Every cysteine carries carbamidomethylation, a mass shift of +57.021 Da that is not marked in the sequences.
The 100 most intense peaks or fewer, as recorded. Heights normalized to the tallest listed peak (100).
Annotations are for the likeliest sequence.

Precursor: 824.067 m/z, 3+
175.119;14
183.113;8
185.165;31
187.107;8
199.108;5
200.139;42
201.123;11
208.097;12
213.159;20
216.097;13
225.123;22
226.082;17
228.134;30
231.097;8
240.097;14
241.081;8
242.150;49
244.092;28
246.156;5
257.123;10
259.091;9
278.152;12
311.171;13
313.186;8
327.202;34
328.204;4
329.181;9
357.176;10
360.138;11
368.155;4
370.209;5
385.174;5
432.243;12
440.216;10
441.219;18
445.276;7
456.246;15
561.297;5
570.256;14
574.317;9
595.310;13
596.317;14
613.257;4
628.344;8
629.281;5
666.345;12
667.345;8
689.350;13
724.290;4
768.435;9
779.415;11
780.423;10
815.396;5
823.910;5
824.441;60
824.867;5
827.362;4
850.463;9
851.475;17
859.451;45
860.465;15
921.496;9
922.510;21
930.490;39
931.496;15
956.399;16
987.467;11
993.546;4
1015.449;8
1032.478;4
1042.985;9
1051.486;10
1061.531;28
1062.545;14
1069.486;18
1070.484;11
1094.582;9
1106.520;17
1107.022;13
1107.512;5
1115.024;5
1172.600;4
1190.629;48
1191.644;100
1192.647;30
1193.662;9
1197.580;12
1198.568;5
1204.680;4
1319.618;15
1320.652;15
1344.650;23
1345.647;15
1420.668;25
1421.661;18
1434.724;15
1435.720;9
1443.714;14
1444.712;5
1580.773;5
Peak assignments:
- 278.15: y_2
- 441.22: y_3
- 570.26: y_4
- 827.36: y_6
- 956.40: y_7
- 1069.49: y_8
- 1197.58: y_9
- 1344.65: y_10
- 1443.71: y_11
- 1580.77: y_12
- 1115.02: y_17 2+
- 242.15: b_2
- 370.21: b_3
- 1106.52: y_17-NH3 2+
- 225.12: b_2-NH3
- 1070.48: y_8 isotope
- 1107.02: y_17-NH3 2+ isotope
- 1345.65: y_10 isotope
- 1444.71: y_11 isotope
Proposed peptides:
* LQQQFNMHVFKLEQEEYMK (99%)
Modified residues: none
Calculated mass: 2469.1821 Da
Matched intensity: 19%
Protein match: Unconventional myosin-Va (Myo5a, Q99104)
Protein positions: 461-479
Taxon: Mus musculus
Precursor neutral mass: 2469.179 Da
Order taken from the database: L1-Q2, Q4-M7, Q14-E15, M18-K19
Probable second peptide in the scan: VINEPTAAALAYGLDK, charge 2, m/z 823.44; its peaks: b_2 213.16, b_3 327.20, y_4 432.24, b_4 456.25, y_5 595.31, y_6 666.35, y_8 850.46, y_9 921.50

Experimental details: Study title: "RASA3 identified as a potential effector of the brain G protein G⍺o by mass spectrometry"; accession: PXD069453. This sample is of Mus musculus origin. The proteins underwent trypsin digestion. Instrument | Q Exactive Plus.